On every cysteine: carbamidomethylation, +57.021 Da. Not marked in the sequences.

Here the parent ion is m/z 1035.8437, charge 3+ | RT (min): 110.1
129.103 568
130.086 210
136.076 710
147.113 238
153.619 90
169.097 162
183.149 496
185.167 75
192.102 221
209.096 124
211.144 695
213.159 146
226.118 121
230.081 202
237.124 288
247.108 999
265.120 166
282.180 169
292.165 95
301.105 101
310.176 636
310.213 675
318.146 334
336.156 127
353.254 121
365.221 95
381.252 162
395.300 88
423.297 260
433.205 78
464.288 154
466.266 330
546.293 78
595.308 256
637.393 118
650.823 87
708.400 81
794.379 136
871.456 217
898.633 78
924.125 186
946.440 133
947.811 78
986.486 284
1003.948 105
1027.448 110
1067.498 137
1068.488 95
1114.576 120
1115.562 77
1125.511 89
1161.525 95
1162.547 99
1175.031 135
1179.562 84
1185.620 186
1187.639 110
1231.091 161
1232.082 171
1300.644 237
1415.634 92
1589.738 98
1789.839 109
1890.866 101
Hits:
1) YTAPLVLVDKDTSDATDN(+0.98)AKDYIEGVYK (99%)
Monoisotopic mass: 3104.5078 Da
Error: +0.5 ppm
Intensity explained: 77%
Bond coverage: 18 of 27
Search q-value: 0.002
Residues whose order the peaks leave open: Y1-T2, L7-D9, K10-D11, T12-D14, A15-D17, G25-V26
Ion assignments: y1 = 147.11, y2 = 310.18, y4 = 466.27, y5 = 595.31, y6 = 708.40, y7 = 871.46, y8 = 986.49, y9 = 1114.58, y10 = 1185.62, y11 = 1300.64, y11++ = 650.82, y14++ = 794.38, y17 = 1890.87, y19++ = 1067.50, y22++ = 1231.09, y25+++ = 924.13, y26+++ = 947.81, b2 = 265.12, b3 = 336.16, b4 = 433.21, b5 = 546.29, y1-H2O = 129.10, y1-NH3 = 130.09, y2-H2O = 292.17, b2-H2O = 247.11, b3-H2O = 318.15, a2 = 237.12, AP internal = 169.10, PL-CO internal = 183.15, LV-CO internal = 185.17, PL internal = 211.14, LV internal = 213.16, APL internal = 282.18, PLV internal = 310.21, APLV internal = 381.25, PLVL internal = 423.30, PLVLVD internal = 637.39, imm Y = 136.08

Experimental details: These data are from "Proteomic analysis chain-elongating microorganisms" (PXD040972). The proteins underwent trypsin digestion. Fragmentation by HCD; spectra measured on Q Exactive.